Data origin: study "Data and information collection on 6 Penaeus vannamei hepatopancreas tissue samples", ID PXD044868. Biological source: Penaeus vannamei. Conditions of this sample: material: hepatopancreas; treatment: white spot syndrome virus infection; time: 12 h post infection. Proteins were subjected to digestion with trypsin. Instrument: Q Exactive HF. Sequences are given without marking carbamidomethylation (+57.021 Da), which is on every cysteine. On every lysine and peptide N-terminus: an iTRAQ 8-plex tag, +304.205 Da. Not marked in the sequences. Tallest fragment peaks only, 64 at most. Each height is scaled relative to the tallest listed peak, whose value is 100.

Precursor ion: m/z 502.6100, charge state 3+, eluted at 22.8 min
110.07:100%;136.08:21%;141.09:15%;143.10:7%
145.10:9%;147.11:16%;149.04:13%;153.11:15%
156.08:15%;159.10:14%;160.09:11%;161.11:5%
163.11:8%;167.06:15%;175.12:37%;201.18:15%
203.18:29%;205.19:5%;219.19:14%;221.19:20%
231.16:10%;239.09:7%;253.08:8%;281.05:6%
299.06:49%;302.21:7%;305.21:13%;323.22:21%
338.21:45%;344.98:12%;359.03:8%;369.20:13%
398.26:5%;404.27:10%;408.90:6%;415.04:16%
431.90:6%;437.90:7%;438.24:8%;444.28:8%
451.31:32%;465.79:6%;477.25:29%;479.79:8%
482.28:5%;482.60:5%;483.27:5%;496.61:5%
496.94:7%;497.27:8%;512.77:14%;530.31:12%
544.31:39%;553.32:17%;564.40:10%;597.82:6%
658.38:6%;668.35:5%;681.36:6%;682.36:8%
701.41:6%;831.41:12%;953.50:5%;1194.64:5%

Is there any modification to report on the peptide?
None to report.

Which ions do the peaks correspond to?
imm(H): 110.07
imm(Y): 136.08
y1: 175.12
b1(2+): 231.16
b3(2+): 338.21
y3: 369.20
b5(2+): 477.25
y4: 482.28
parent-18(3+): 496.61
parent-17(3+): 496.94
parent-17(3+) 13C: 497.27
b6(2+): 512.77
y5: 553.32
b8(2+): 597.82
b3-17: 658.38
y6: 668.35
y7: 831.41
b5: 953.50
b8: 1194.64

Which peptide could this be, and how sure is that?
RVDYDAIGHR
Posterior probability: 99%
Other contenders: none close

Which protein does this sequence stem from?
Putative U3 small nucleolar RNA-interacting protein 2-like (C7M84_013612, A0A423SVM2), residues 97 to 106.

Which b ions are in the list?
b1, b3, b5, b6 and b8.